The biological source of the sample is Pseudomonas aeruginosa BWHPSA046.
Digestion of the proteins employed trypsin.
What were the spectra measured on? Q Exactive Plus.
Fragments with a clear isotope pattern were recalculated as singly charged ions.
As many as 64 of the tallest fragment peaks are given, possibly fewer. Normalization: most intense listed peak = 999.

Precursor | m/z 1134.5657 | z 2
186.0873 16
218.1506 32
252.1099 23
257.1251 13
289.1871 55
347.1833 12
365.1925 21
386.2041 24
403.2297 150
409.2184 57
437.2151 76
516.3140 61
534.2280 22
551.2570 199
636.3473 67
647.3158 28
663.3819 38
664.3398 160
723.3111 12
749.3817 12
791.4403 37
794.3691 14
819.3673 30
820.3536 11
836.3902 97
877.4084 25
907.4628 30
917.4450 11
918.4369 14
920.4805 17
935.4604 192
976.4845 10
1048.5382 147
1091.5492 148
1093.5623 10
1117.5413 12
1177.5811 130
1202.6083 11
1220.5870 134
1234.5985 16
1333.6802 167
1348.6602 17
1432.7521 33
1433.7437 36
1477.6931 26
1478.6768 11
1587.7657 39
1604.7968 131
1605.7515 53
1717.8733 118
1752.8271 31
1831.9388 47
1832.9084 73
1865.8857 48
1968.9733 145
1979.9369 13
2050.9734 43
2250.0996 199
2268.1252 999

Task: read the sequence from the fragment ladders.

Precursor: m/z 1134.5657; charge: 2+; neutral mass: 2267.117 Da.

From the C-terminus, the y series, with water plus one proton (19.018) as its origin:
y2 218.1506: +199.1328 = possibly A + K
y3 289.1871: +71.0365 = A
y4 403.2297: +114.0426 = N
y5 516.3140: +113.0843 = L/I
y6 663.3819: +147.0679 = F
y7 791.4403: +128.0584 = Q
y8 920.4805: +129.0402 = E
y10 1091.5492: +171.0687 = possibly G + N
y11 1220.5870: +129.0378 = E
y12 1333.6802: +113.0932 = L/I
y13 1432.7521: +99.0719 = V
y14 1604.7968: +172.0447 = D(+57.02)
y15 1717.8733: +113.0765 = L/I
y17 1968.9733: +251.1000 = possibly H + N
Remainder from the last y ion to MH+: 299.15 = possibly L/I + W

The b-ion series, read from the N-terminus, with a start of 1.007 (one proton):
b 437.2151: +436.2078 = residues left unassigned
b 551.2570: +114.0419 = N
b 664.3398: +113.0828 = L/I
b 836.3902: +172.0504 = D(+57.02)
b 935.4604: +99.0702 = V
b 1048.5382: +113.0778 = L/I
b 1177.5811: +129.0429 = E
b 1234.5985: +57.0174 = G
b 1348.6602: +114.0617 = N
b 1477.6931: +129.0329 = E
b 1605.7515: +128.0584 = Q
b 1752.8271: +147.0756 = F
b 1979.9369: +227.1098 = possibly L/I + N, or Q + V
b 2050.9734: +71.0365 = A
Last b ion to MH+ minus water: 199.14 = possibly A + K

Joining the ladders at b 437.2151 and y 1968.9733: 137.06 = H

These steps get as far as <299.15>HNLD[Carbamidomethyl]VLEGNEQFLNA<199.1328>, leaving the gaps open. Each L may be isoleucine.

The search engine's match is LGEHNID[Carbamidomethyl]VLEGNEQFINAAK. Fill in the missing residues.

The gap of 299.15 is LGE, calculated 299.148.
The gap of 199.1328 is AK, calculated 199.132.
Peptide mass: 2267.118 Da (calculated).

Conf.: fairly high, 90%
Peak labels:
m/z 186.09: internal NA
m/z 218.15: y2
m/z 252.11: internal HN
m/z 257.13: internal NAA
m/z 289.19: y3
m/z 365.19: internal HNI
m/z 386.20: y4-NH3
m/z 403.23: y4
m/z 409.22: a4
m/z 437.22: b4
m/z 516.31: y5
m/z 534.23: b5-NH3
m/z 551.26: b5
m/z 636.35: a6
m/z 647.32: b6-NH3
m/z 663.38: y6
m/z 664.34: b6
m/z 791.44: y7
m/z 794.37: b14-H2O 2+
m/z 819.37: b7-NH3
m/z 836.39: b7
m/z 907.46: y16-H2O 2+
m/z 917.45: b8-H2O
m/z 918.44: b8-NH3
m/z 920.48: y8
m/z 935.46: b8
m/z 976.48: y17-NH3 2+
m/z 1048.54: b9
m/z 1091.55: y10
m/z 1177.58: b10
m/z 1220.59: y11
m/z 1234.60: b11
m/z 1333.68: y12
m/z 1348.66: b12
m/z 1432.75: y13
m/z 1433.74: y13 iso1
m/z 1477.69: b13
m/z 1587.77: b14-H2O
m/z 1604.80: y14
m/z 1605.75: b14
m/z 1717.87: y15
m/z 1752.83: b15
m/z 1831.94: y16
m/z 1865.89: b16
m/z 1968.97: y17
m/z 1979.94: b17
m/z 2050.97: b18
m/z 2268.13: precursor